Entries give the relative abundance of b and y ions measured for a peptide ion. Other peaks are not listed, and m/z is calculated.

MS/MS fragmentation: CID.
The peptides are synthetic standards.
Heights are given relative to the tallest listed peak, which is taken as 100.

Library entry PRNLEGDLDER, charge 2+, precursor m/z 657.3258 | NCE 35
254.161 2 b2+
304.162 71 y2+
324.153 1 y5++
334.180 1 b6++
368.204 1 b3+
391.693 1 b7++
417.185 1 y7++
419.188 1 y3+
448.235 1 b8++
473.727 1 y8++
481.288 1 b4+
505.749 1 b9++
532.273 22 y4+
570.270 1 b10++
608.799 1 y10++
610.331 11 b5+
647.299 1 y5+
667.352 1 b6+
704.321 9 y6+
782.379 33 b7+
833.364 2 y7+
895.463 2 b8+
946.448 2 y8+
1010.490 100 b9+
1060.491 5 y9+
1139.533 7 b10+

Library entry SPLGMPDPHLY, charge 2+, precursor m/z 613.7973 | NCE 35
182.081 1 y1+
185.092 1 b2+
295.165 2 y2+
298.176 4 b3+
355.198 5 b4+
371.182 1 y6++
432.224 2 y3+
436.702 1 y7++
465.213 1 y8++
466.718 11 b9++
486.238 37 b5+
523.260 18 b10++
529.277 100 y4+
570.281 2 y10++
583.291 1 b6+
644.304 1 y5+
698.318 94 b7+
741.357 44 y6+
795.371 1 b8+
872.397 5 y7+
929.419 13 y8+
932.429 5 b9+
1042.503 3 y9+
1045.514 1 b10+
1139.555 1 y10+

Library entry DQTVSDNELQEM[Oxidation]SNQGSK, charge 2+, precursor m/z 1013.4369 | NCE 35
291.166 5 y3+
345.140 5 b3+
419.225 8 y4+
444.209 8 b4+
531.241 4 b5+
533.268 13 y5+
620.300 45 y6+
646.268 8 b6+
690.807 1 y12++
748.320 2 y13++
760.311 5 b7+
767.335 52 y7+
791.836 8 y14++
841.370 24 y15++
889.353 25 b8+
891.894 58 y16++
896.378 100 y8+
955.923 6 y17++
1002.437 5 b9+
1024.436 44 y9+
1130.496 25 b10+
1137.521 64 y10+
1259.539 18 b11+
1266.563 21 y11+
1380.606 29 y12+
1406.574 15 b12+
1493.606 6 b13+
1495.633 18 y13+
1582.665 97 y14+
1607.649 6 b14+
1681.733 7 y15+
1735.708 10 b15+
1782.781 2 y16+
1792.729 2 b16+
1879.761 3 b17+

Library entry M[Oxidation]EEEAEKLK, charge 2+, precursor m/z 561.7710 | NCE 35
259.171 42 y4++
260.197 13 y2+
277.085 20 b2+
359.211 7 y6++
388.292 49 y3+
406.128 27 b3+
423.732 6 y7++
432.176 20 b7++
517.334 100 y4+
535.170 47 b4+
588.372 68 y5+
606.208 26 b5+
717.414 25 y6+
846.457 90 y7+
863.345 13 b7+
975.499 36 y8+
976.429 25 b8+

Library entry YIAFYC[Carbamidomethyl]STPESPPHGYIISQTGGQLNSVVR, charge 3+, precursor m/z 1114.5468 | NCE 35
344.211 1 y6++
348.192 9 b3+
373.256 6 y3+
408.240 1 y7++
460.288 11 y4+
495.260 15 b4+
574.331 20 y5+
623.331 6 y12++
658.324 15 b5+
679.873 3 y13++
687.415 26 y6+
736.415 5 y14++
815.473 11 y7+
818.354 15 b6+
825.867 5 b14++
846.457 7 y16++
854.377 7 b15++
872.495 44 y8+
905.386 8 b7+
914.987 12 y17++
929.516 91 y9+
935.909 7 b16++
992.451 56 b17++
1006.434 39 b8+
1030.564 80 y10+
1048.993 23 b18++
1092.509 25 b19++
1120.077 1 y21++
1158.623 27 y11+
1219.127 74 y23++
1232.529 22 b10+
1245.655 79 y12+
1264.084 47 b23++
1319.561 47 b11+
1328.113 11 b24++
1358.739 38 y13+
1416.614 15 b12+
1441.676 21 b26++
1471.823 12 y14+
1485.192 5 b27++
1513.667 2 b13+
1533.243 100 y28++
1534.727 60 b28++
1584.261 9 b29++
1589.785 1 y29++
1634.886 1 y15+
1650.726 5 b14+
1691.907 7 y16+
1707.747 4 b15+
1828.966 2 y17+
1870.811 5 b16+
1926.019 1 y18+
1983.895 5 b17+

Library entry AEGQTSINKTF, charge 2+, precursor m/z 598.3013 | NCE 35
201.087 13 b2+
258.108 3 b3+
267.134 33 y2+
355.198 1 y6++
386.167 10 b4+
395.229 16 y3+
405.721 1 y7++
465.238 5 b9++
487.215 17 b5+
498.261 41 y9++
509.272 34 y4+
515.762 100 b10++
562.783 4 y10++
574.247 7 b6+
622.356 15 y5+
687.331 12 b7+
709.388 28 y6+
801.374 11 b8+
810.436 32 y7+
929.469 57 b9+
938.494 2 y8+
995.516 32 y9+
1030.516 35 b10+
1124.558 1 y10+

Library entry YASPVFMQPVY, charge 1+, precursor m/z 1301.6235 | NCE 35
378.202 3 y3+
419.193 1 b4+
506.261 9 y4+
518.261 3 b5+
637.301 4 y5+
665.329 7 b6+
784.370 7 y6+
796.370 12 b7+
883.438 1 y7+
924.428 100 b8+
980.491 24 y8+
1021.481 5 b9+
1067.523 17 y9+
1120.550 43 b10+
1138.560 1 y10+

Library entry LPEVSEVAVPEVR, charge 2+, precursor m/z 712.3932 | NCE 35
211.144 2 b2+
274.187 17 y2+
340.187 7 b3+
385.232 1 y7++
403.230 1 y3+
439.255 9 b4+
493.269 1 y9++
500.283 100 y4+
526.287 5 b5+
599.351 38 y5+
607.325 1 y11++
655.330 23 b6+
655.851 23 y12++
670.388 54 y6+
754.398 15 b7+
769.457 28 y7+
825.435 19 b8+
898.499 17 y8+
924.504 39 b9+
985.531 45 y9+
1021.556 1 b10+
1084.600 12 y10+
1150.599 5 b11+
1213.642 7 y11+
1249.667 1 b12+
1310.695 1 y12+

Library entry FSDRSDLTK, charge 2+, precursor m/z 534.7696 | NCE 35
235.108 2 b2+
248.160 13 y2+
282.155 1 y5++
297.138 1 b5++
350.135 1 b3+
354.651 1 b6++
360.206 19 y6++
361.245 46 y3+
411.193 1 b7++
417.719 3 y7++
461.235 5 y8++
461.717 8 b8++
476.271 1 y4+
506.236 3 b4+
563.304 3 y5+
593.268 2 b5+
708.295 100 b6+
719.405 7 y6+
821.379 41 b7+
834.432 3 y7+
921.464 4 y8+
922.427 48 b8+

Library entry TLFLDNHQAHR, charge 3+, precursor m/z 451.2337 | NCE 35
175.119 4 y1+
192.111 1 y3++
215.139 92 b2+
256.140 1 y4++
312.178 2 y2+
324.670 1 y5++
362.207 18 b3+
381.691 29 y6++
383.215 4 y3+
421.214 4 b7++
439.205 29 y7++
475.292 3 b4+
485.243 1 b8++
495.747 100 y8++
511.274 4 y4+
589.291 3 b10++
590.318 8 b5+
648.332 1 y5+
704.361 4 b6+
762.375 1 y6+
841.420 1 b7+
969.479 1 b8+
1040.516 1 b9+

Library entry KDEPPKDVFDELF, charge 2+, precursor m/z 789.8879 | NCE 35
244.129 3 b2+
279.170 2 y2+
348.190 1 b6++
373.172 11 b3+
408.213 1 y3+
455.237 1 b8++
470.225 2 b4+
506.753 1 y8++
523.240 1 y4+
528.772 1 b9++
555.279 1 y9++
567.277 3 b5+
586.285 7 b10++
603.806 1 y10++
650.806 16 b11++
668.327 1 y11++
670.308 3 y5+
695.372 9 b6+
707.348 100 b12++
725.840 1 y12++
769.377 2 y6+
810.399 6 b7+
884.404 1 y7+
909.468 11 b8+
1012.499 1 y8+
1056.536 9 b9+
1109.551 3 y9+
1171.563 12 b10+
1206.604 21 y10+
1300.606 8 b11+
1335.647 8 y11+
1413.690 1 b12+
1450.674 4 y12+

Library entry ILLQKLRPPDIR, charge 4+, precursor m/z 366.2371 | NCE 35
144.605 1 y2++
175.119 1 y1+
202.119 1 y3++
227.175 7 b2+
250.645 1 y4++
288.203 11 y2+
289.204 3 b7+++
289.512 3 y7+++
299.171 1 y5++
321.555 1 b8+++
332.210 1 y8+++
340.259 1 b3+
355.252 1 b6++
374.896 1 y9+++
377.222 1 y6++
392.248 1 b10+++
403.230 1 y3+
412.591 95 y10+++
429.943 1 b11+++
433.764 4 y7++
450.286 100 y11+++
468.318 1 b4+
481.829 1 b8++
497.811 3 y8++
500.283 1 y4+
530.355 1 b9++
561.841 2 y9++
587.869 1 b10++
596.413 1 b5+
597.336 1 y5+
618.383 1 y10++
644.411 1 b11++
674.925 1 y11++
753.437 1 y6+